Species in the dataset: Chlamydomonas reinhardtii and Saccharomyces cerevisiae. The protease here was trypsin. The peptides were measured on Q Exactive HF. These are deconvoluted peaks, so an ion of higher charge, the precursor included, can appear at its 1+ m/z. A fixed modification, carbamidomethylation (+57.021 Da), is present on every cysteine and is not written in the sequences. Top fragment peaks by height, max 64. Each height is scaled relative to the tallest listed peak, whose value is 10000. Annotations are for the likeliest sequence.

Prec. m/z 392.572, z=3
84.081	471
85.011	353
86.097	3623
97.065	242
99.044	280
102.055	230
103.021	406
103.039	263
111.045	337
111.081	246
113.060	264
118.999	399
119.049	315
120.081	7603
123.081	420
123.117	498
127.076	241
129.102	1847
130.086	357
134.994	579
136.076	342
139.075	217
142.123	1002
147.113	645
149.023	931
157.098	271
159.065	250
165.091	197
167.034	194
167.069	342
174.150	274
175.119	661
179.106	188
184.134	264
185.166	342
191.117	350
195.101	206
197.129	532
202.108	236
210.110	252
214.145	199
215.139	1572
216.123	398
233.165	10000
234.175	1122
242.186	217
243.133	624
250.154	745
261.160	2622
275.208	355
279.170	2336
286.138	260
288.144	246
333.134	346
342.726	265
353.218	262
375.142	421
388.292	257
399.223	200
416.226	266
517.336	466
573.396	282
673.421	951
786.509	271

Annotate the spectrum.
m/z 147.113: y1 +K
m/z 275.208: y2 +K
m/z 388.292: y3 +L
m/z 517.336: y4 +E
m/z 673.421: y6 +GV
m/z 786.509: y7 +I
m/z 261.160: b2 +FL
m/z 129.102: y1-H2O
m/z 130.086: y1-NH3
m/z 233.165: a2
m/z 157.098: internal GV
m/z 215.139: internal LE-CO
m/z 242.186: internal LK
m/z 243.133: internal LE
m/z 286.138: internal GVE
m/z 399.223: internal EIGV
m/z 84.081: K-NH3 immonium
m/z 86.097: L/I immonium
m/z 102.055: E immonium
m/z 120.081: F immonium

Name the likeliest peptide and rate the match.
FLEIGVELKK - near certain, 99%

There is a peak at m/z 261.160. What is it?
The m/z 261.160 peak is b2, meaning the first 2 residues (FL), charge 1+.